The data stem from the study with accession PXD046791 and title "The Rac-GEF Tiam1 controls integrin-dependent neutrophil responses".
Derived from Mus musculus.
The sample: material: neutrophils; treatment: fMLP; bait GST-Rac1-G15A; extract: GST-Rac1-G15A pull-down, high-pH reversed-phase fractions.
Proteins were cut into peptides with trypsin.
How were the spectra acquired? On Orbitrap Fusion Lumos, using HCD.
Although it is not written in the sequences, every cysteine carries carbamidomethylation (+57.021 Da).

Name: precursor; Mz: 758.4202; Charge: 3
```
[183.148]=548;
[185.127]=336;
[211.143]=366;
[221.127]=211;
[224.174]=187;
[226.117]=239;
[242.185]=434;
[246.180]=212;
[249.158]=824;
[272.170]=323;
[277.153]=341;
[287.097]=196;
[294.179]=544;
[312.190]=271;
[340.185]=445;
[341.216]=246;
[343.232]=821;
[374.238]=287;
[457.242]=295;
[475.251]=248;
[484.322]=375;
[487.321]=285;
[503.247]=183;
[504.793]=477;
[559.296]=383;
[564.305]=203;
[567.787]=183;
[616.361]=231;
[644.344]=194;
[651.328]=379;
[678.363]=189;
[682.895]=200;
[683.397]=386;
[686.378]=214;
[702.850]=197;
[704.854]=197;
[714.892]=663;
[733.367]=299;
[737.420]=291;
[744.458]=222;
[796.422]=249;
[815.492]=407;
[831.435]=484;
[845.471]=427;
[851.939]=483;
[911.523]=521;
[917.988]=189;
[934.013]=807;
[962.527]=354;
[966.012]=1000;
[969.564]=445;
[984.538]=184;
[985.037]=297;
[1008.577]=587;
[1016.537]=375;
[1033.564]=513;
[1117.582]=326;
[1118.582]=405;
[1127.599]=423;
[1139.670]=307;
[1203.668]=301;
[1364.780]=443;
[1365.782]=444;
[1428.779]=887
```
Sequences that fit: {"KLTPIT[Formyl]YPQGLAM[Oxidation]AKEIGAVK": "probable"}
Modifications: formylation on T6 and oxidation on M13 | Elemental formula: C103H173N25O30S | Calculated monoisotopic mass: 2272.2501 Da | Error: -5.0 ppm | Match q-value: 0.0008 | Source protein: Ras-related C3 botulinum toxin substrate 1 (Rac1, P63001) | Protein positions: 133-153 | Organism: Mus musculus | Neutral mass: 2272.239 Da
Peak annotations: 246.180 (y2) | 374.238 (y4) | 487.321 (y5) | 616.361 (y6) | 744.458 (y7) | 815.492 (y8) | 962.527 (y9) | 1033.564 (y10) | 1203.668 (y12) | 1428.779 (y14) | 714.892 (y14++) | 796.422 (y15++) | 966.012 (y18++) | 644.344 (y18+++) | 1016.537 (y19++) | 242.185 (b2) | 343.232 (b3) | 845.471 (b7) | 1127.599 (b10) | 564.305 (b10++) | 969.564 (y10-CH4SO) | 1139.670 (y12-CH4SO) | 1364.780 (y14-CH4SO) | 682.895 (y14-CH4SO++) | 851.939 (y16-H2O++) | 934.013 (y18-CH4SO++) | 984.538 (y19-CH4SO++) | 224.174 (b2-H2O) | 294.179 (internal LTP-H2O) | 312.190 (internal LTP) | 340.185 (internal PIT[Formyl]) | 341.216 (internal IGAV) | 503.247 (internal PIT[Formyl]Y) | 985.037 (y19-CH4SO++ isotope) | 1365.782 (y14-CH4SO isotope)